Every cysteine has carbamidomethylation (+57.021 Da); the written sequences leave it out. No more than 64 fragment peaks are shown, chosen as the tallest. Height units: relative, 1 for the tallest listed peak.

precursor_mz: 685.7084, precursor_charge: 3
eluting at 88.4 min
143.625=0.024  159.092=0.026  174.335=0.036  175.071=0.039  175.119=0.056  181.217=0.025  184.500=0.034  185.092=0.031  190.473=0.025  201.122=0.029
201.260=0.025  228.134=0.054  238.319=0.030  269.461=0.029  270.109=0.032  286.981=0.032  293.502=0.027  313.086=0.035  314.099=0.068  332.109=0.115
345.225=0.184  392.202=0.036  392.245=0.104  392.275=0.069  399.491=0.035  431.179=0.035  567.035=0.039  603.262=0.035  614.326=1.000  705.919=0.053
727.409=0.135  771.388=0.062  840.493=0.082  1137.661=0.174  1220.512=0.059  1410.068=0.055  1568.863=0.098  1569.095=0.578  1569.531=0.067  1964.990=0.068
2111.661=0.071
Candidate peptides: {"DSEVLNLFPSILIPGDAVR": 0.99}
Mods: none; Chemical formula: C93H151N23O29; Error: -0.7 ppm; Bonds covered: 9 of 18; Taxon: Schistosoma mansoni; Residues the ladder does not order: D1-E3, L5-L7, P9-I11, P14-D16, A17-V18
Marked peaks: 175.119 (y1), 345.225 (y3), 614.326 (y6), 727.409 (y7), 840.493 (y8), 1137.661 (y11), 332.109 (b3), 431.179 (b4), 771.388 (b7), 314.099 (b3-18), 175.071 (a2), 185.092 (internal-PS), 201.122 (internal-SI), 228.134 (internal-LN), 270.109 (internal-PGD)

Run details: The sample under study is from Schistosoma mansoni. Sample conditions: material: esophageal fragment; time: adult, 45 days after mouse infection. enzyme=trypsin.